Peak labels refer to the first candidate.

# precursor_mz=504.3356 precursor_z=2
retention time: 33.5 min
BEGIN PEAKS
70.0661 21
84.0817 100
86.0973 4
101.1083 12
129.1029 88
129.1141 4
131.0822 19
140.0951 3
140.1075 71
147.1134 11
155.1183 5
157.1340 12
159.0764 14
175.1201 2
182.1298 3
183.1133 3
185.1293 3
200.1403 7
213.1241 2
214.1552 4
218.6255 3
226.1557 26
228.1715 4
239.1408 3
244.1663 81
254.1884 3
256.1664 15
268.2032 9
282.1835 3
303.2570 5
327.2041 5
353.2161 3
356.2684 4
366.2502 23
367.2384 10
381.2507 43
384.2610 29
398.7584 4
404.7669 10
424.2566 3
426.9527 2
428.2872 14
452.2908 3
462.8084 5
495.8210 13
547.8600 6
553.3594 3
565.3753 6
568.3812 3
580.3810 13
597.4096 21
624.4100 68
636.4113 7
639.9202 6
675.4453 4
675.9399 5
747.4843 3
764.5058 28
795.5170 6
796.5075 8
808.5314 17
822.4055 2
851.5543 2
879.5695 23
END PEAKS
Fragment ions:
- 70.0661: imm P
- 84.0817: imm K-NH3
- 101.1083: a1
- 129.1029: y1-H2O
- 147.1134: y1
- 182.1298: b2-H2O
- 183.1133: b2-NH3
- 200.1403: b2
- 226.1557: y2-H2O
- 228.1715: AK[+56.0262]-CO internal
- 244.1663: y2
- 256.1664: AK[+56.0262] internal
- 282.1835: b5-NH3²⁺
- 356.2684: a3
- 366.2502: b3-H2O
- 367.2384: b3-NH3
- 381.2507: K[+56.0262]PV internal
- 384.2610: b3
- 404.7669: y6²⁺
- 428.2872: y3
- 452.2908: AK[+56.0262]PV internal
- 495.8210: precursor-NH3²⁺
- 565.3753: K[+56.0262]PVK[+56.0262] internal
- 580.3810: b5
- 624.4100: y5
- 747.4843: b6-NH3
- 764.5058: b6
- 808.5314: y6
- 879.5695: y7
What it could be:
1. KAK[+56.0262]PVK[+56.0262]PK	90%
Intensity explained: 72% | Observed mass: 1006.657 Da

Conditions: Source species: Homo sapiens. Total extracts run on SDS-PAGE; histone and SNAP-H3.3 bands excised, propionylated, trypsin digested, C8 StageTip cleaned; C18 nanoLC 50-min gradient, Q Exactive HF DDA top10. Enzyme: trypsin. Run on Q Exactive HF, fragmented with HCD.